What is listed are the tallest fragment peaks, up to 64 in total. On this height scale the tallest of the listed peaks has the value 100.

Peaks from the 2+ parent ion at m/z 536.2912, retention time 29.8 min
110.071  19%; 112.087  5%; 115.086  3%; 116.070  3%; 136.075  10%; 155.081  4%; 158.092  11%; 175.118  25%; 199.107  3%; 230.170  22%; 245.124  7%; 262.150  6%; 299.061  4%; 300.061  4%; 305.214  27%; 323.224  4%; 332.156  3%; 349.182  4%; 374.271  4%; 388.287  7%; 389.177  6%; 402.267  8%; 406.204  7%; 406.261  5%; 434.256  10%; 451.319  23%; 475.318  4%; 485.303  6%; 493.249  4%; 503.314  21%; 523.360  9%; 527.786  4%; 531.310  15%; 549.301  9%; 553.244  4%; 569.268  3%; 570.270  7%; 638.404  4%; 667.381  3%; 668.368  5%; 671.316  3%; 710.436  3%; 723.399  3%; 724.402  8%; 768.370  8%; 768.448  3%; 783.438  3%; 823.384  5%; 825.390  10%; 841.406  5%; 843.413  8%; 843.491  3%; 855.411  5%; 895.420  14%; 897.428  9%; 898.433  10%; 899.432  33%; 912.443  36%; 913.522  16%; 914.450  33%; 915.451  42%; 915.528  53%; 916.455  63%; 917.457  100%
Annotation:
ion	m/z
y1	175.118
y2	262.150
y3	349.182
y4	406.204
y5	569.268
b1	402.267
b2	503.314
b4	723.399
y1-NH3	158.092
y2-NH3	245.124
y3-NH3	332.156
y4-NH3	389.177
b2-H2O	485.303
a1	374.271
a2	475.318
imm. R-NH3	112.087
imm. Y	136.075
whole tag	305.214
Call: (+304.21)-PTYGSSR (high)
PTMs: a TMTpro tag on the N-terminus
Chemical formula: C40[13C]7H75N11[15N]2O15
Theoretical neutral mass: 1070.5681 Da
Error: -0.2 ppm
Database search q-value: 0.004
Protein: Transformer-2 protein homolog beta (Tra2b, P62996)
Species: Mus musculus
Precursor neutral mass: 1070.568 Da

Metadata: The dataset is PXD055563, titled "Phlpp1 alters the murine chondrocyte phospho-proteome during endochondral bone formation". Organism of origin: Mus musculus. The peptides result from digestion with trypsin. Note that the instrument was Orbitrap Fusion Lumos.